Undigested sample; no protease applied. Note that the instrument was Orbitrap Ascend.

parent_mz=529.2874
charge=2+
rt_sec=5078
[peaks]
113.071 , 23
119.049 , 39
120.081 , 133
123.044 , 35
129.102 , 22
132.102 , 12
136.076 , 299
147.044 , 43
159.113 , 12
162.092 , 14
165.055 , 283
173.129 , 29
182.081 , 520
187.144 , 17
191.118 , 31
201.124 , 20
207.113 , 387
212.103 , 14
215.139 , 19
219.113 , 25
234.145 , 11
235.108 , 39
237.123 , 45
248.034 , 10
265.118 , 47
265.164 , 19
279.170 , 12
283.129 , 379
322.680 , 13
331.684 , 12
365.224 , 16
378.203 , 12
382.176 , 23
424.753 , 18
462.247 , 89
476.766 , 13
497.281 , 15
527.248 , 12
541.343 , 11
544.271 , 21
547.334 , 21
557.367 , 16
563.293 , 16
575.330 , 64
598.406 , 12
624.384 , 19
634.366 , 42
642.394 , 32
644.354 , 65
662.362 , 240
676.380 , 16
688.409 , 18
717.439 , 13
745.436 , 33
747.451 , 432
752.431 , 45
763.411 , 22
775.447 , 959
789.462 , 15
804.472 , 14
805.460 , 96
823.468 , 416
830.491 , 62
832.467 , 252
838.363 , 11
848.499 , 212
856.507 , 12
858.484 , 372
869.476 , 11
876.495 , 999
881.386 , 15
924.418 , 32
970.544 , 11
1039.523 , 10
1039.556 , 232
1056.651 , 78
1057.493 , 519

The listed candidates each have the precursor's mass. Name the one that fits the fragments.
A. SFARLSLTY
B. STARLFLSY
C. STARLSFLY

A

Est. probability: 0.99
Identified fragments:
182.08	y1
283.13	y2
752.43	y6
823.47	y7
970.54	y8
235.11	b2
462.25	b4
575.33	b5
662.36	b6
331.68	b6(2+)
775.45	b7
876.50	b8
265.12	y2-H2O
378.20	y3-H2O
805.46	y7-H2O
476.77	y8-H2O(2+)
644.35	b6-H2O
322.68	b6-H2O(2+)
858.48	b8-H2O
207.11	a2
547.33	a5
634.37	a6
747.45	a7
848.50	a8
173.13	int. LS-CO
187.14	int. LT-CO
191.12	int. FA-CO
201.12	int. LS
215.14	int. LT
219.11	int. FA
120.08	imm. F
136.08	imm. Y